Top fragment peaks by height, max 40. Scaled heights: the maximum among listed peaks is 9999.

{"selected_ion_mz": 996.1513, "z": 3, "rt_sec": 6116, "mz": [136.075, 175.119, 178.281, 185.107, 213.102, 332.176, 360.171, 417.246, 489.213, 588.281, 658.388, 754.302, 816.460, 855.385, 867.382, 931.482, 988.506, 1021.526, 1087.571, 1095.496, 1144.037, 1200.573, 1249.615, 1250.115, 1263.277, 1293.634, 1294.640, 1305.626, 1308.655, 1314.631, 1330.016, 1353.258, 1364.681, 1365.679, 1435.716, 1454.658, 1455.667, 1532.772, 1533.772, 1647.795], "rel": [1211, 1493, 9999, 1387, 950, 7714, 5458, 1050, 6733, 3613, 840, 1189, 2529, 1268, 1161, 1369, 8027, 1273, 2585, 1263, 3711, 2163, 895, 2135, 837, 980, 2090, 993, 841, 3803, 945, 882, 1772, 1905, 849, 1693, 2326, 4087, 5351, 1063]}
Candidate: [+26.0157]-FWEVISDEHGIDPAGGYVGDSALQLER
Reliability: 90%
Modifications: an acetaldehyde adduct on the N-terminus | Cleavages seen: 14 of 26 | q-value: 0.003 | Taxon: Homo sapiens | Observed mass: 2985.432 Da | Stretches of unproven order: F1-W2, I5-I11, G15-Y17, S21-A22, L23-Q24, L25-E26
Assignments:
y1: 175.119
y3: 417.246
y5: 658.388
y7: 816.460
y8: 931.482
y9: 988.506
y10: 1087.571
y13: 1364.681
y14: 1435.716
y15: 1532.772
y16: 1647.795
y24²⁺: 1249.615
b2: 360.171
b3: 489.213
b4: 588.281
b12: 1454.658
y25-NH3²⁺: 1305.626
a2: 332.176
immonium Y: 136.075
y24²⁺ iso1: 1250.115
y13 iso1: 1365.679
b12 iso1: 1455.667
y15 iso1: 1533.772

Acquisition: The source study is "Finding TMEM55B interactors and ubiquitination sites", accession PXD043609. The sample derives from Homo sapiens. Conditions of this sample: strain: U2OS; material: cells; genotype: overexpression of TMEM55B-GFP; extract: GFP immunoprecipitation, gel bands. enzyme=trypsin. Tandem mass spectra were obtained on Orbitrap Fusion Lumos by means of HCD fragmentation.